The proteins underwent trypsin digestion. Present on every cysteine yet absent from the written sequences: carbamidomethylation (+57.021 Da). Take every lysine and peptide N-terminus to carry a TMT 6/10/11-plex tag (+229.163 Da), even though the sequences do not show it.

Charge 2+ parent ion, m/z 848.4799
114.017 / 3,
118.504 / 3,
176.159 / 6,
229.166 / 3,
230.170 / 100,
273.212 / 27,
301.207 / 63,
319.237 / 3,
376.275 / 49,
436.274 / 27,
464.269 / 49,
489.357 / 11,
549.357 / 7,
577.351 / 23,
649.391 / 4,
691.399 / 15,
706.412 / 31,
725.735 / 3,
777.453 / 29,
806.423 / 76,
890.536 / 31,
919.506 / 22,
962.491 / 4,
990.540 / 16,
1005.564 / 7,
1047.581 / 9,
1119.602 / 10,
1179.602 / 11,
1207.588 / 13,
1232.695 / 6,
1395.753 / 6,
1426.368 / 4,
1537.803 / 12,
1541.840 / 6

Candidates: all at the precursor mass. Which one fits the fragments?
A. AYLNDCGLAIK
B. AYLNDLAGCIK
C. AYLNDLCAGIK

Option: B; peptide: AYLNDLAGCIK. Compare the matched b and y ions: 13 for A, 19 for B and 15 for C.

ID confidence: 99%
Ion assignments: {"y1 +K": 376.275, "y2 +I": 489.357, "y3 +C": 649.391, "y4 +G": 706.412, "y5 +A": 777.453, "y6 +L": 890.536, "y7 +D": 1005.564, "y8 +N": 1119.602, "y9 +L": 1232.695, "y10 +Y": 1395.753, "b1 +A": 301.207, "b2 +Y": 464.269, "b3 +L": 577.351, "b4 +N": 691.399, "b5 +D": 806.423, "b6 +L": 919.506, "b7 +A": 990.540, "b8 +G": 1047.581, "b9 +C": 1207.588, "a1": 273.212, "a2": 436.274, "a3": 549.357, "a9": 1179.602, "whole tag": 230.170}